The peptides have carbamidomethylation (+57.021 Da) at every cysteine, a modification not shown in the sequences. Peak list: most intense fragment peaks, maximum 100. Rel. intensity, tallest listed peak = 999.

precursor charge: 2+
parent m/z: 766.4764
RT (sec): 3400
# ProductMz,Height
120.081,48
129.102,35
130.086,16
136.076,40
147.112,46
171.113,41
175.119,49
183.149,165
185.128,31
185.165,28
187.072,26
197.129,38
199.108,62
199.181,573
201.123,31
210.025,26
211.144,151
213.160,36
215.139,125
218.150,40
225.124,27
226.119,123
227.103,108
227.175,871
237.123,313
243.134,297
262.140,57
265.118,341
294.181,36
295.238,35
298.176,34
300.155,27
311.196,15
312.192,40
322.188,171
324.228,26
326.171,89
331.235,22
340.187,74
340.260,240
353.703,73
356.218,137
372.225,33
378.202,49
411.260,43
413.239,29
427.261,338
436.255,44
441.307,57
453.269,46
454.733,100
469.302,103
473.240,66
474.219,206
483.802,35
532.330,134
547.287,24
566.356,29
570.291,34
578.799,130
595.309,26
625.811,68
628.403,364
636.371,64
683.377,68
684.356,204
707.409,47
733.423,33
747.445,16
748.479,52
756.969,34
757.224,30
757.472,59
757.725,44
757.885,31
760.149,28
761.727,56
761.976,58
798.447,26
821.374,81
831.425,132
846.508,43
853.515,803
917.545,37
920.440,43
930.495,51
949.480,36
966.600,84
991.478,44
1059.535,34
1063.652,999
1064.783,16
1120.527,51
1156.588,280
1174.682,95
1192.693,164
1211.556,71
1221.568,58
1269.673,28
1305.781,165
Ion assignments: 147.112: y_1+ +K; 218.150: y_2+ +A; 331.235: y_3+ +L; 628.403: y_6+ +PSL; 853.515: y_8+ +PQ; 427.261: y_8++; 966.600: y_9+ +L; 483.802: y_9++; 1063.652: y_10+ +P; 532.330: y_10++; 1192.693: y_11+ +E; 1305.781: y_12+ +I; 227.175: b_2+ +LI; 340.260: b_3+ +I; 469.302: b_4+ +E; 566.356: b_5+ +P; 129.102: y_1-H2O+; 130.086: y_1-NH3+; 201.123: y_2-NH3+; 1174.682: y_11-H2O+; 199.181: a_2+; 441.307: a_4+; 757.472: precursor-H2O++; 183.149: internal PL-CO; 185.128: internal LA; 199.108: internal EP-CO; 211.144: internal PL; 215.139: internal IE-CO; 225.124: internal IE-H2O; 226.119: internal PQ; 227.103: internal EP; 243.134: internal IE; 298.176: internal PSL; 340.187: internal IEP; 356.218: internal IIE; 411.260: internal PSLL; 436.255: internal PLPQ; 453.269: internal IIEP; 636.371: internal PQPSLL
ID: LIIEPLPQPSLLAK
Certainty: secure, 99%
Molecular formula: C73H126N16O19
Intensity explained: 63%
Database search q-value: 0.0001
Taxon: Synechocystis sp.
Probably co-isolated: TYLPEVFPIPDDK (2+, m/z 767.39): 262.140: y_2+; 265.118: b_2+; 378.202: b_3+; 474.219: y_4+; 684.356: y_6+; 831.425: y_7+; 930.495: y_8+; 1059.535: y_9+; 1156.588: y_10+; 1269.673: y_11+

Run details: The biological source of the sample is Synechocystis sp. PCC 6803 substr. GT-I. Sample details: strain: PCC 6803 substrain GT-I; material: cells; medium: BG-11; setting: turbidostat photobioreactor, artificial day-night light regime, 7% CO2. The proteins were cleaved with trypsin. Acquisition details: instrument Q Exactive HF, fragmentation HCD.